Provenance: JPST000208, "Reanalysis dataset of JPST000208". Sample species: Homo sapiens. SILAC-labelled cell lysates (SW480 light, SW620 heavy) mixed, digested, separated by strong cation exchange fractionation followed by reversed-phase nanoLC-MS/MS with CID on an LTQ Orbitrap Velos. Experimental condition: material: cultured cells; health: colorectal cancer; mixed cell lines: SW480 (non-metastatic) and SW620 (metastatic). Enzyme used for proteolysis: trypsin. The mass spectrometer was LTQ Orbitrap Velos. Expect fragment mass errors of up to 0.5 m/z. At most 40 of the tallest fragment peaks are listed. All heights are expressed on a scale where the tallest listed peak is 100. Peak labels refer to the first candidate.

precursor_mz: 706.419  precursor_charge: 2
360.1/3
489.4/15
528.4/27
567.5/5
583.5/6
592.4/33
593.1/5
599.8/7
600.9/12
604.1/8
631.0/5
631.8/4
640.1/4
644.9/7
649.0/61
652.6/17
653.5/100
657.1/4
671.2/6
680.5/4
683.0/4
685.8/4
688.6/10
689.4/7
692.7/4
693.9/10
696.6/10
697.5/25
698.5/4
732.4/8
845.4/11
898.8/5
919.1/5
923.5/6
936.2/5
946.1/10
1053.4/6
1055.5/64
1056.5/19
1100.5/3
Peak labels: 360.1 y3 +KGR, 489.4 y4 +E, 604.1 y5 +D, 732.4 y6 +K, 845.4 y7 +I, 1055.5 y9 +PI, 528.4 y9 2+, 592.4 y10 2+ +K, 649.0 y11 2+ +I, 680.5 b6, 923.5 b8 +KD, 697.5 prec-H2O 2+, 1056.5 y9 iso1
Potential peptides:
#1 DIKPIIKDEKGR: 99%
Mods: none; Formula: C62H110N18O19; Monoisotopic mass: 1410.8195 Da; Source protein: Scaffold attachment factor B2 (SAFB2, Q14151); Residues: 389-400; Order not shown by the fragments: P4-I5, K10-R12